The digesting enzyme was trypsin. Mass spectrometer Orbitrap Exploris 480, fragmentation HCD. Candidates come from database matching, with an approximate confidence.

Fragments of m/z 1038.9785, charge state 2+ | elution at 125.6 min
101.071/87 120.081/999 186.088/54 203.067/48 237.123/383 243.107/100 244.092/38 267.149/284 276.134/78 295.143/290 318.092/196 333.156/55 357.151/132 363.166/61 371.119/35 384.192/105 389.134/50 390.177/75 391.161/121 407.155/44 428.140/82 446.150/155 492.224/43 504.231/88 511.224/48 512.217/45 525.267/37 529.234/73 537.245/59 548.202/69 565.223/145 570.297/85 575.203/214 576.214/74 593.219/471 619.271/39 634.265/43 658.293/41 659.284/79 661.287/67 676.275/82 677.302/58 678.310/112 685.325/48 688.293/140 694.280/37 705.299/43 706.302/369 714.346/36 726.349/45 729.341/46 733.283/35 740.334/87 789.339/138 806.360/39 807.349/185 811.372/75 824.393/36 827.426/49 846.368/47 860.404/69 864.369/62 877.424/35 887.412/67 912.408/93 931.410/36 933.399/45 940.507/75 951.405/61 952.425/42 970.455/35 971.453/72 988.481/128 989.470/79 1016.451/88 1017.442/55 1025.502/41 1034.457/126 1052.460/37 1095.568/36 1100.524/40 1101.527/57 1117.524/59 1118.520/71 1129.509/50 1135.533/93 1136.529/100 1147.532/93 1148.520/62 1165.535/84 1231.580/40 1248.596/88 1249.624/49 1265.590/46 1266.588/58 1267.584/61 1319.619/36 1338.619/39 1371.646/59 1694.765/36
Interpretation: SDDAGFITGSTLTANGGQFFA, 50%; else SDDAGFITGSTITANGGQFFA, 50%
Ion assignments, taking the likeliest candidate:
  237.123 y2+
  384.192 y3+
  740.334 y7+
  811.372 y8+
  1025.502 y10+
  1371.646 y14+
  203.067 b2+
  318.092 b3+
  389.134 b4+
  446.150 b5+
  593.219 b6+
  706.302 b7+
  807.349 b8+
  864.369 b9+
  951.405 b10+
  1052.460 b11+
  1165.535 b12+
  1266.588 b13+
  371.119 b4-H2O+
  428.140 b5-H2O+
  575.203 b6-H2O+
  688.293 b7-H2O+
  789.339 b8-H2O+
  846.368 b9-H2O+
  933.399 b10-H2O+
  1147.532 b12-H2O+
  1319.619 b14-H2O+
  565.223 a6+
  678.310 a7+
  186.088 int. AN
  243.107 int. ANG
  244.092 int. DAG
  267.149 int. FF-CO
  276.134 int. QF
  295.143 int. FF
  333.156 int. GQF
  357.151 int. NGGQ
  390.177 int. GGQF
  391.161 int. DAGF
  101.071 Imm-Q
  120.081 Imm-F
  1267.584 b13+ isotope